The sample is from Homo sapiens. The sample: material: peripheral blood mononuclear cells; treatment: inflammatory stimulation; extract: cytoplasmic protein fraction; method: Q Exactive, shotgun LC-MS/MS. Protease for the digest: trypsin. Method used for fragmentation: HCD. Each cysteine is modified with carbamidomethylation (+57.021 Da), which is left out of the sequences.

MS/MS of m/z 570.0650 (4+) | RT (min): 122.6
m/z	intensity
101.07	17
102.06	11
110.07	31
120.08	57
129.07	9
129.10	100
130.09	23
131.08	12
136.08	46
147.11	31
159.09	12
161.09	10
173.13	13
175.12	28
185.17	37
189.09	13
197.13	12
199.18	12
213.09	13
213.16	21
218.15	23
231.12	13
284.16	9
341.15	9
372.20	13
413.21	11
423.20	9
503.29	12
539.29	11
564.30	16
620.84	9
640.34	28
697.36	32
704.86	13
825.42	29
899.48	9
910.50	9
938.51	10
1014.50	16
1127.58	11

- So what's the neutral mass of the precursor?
  The expression (m/z − 1.00728) × 4 evaluates to 2276.231 Da.

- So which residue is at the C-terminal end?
  Lysine, K.

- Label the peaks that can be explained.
  immonium Q = 101.07, immonium E = 102.06, immonium H = 110.07, y1-H2O = 129.10, y1-NH3 = 130.09, a2 = 131.08, y1 = 147.11, y2 = 218.15, internal-PDQ = 341.15, b4 = 372.20, b8^2+ = 413.21, internal-HGVE = 423.20, y5 = 503.29, y10^2+ = 564.30, y11^2+ = 620.84, y6 = 640.34, b7 = 697.36, b8 = 825.42, y8 = 899.48, b9 = 938.51, y9 = 1014.50, y10 = 1127.58

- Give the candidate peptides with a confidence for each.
  GTGRIPDQLVILDMKHGVEAK 0.99

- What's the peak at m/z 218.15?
  At m/z 218.15 the ion is y2, which denotes the last 2 residues (AK), charge 1+.

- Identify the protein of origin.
  Transmembrane emp24 domain-containing protein 10 (TMED10, P49755), residues 113 to 133.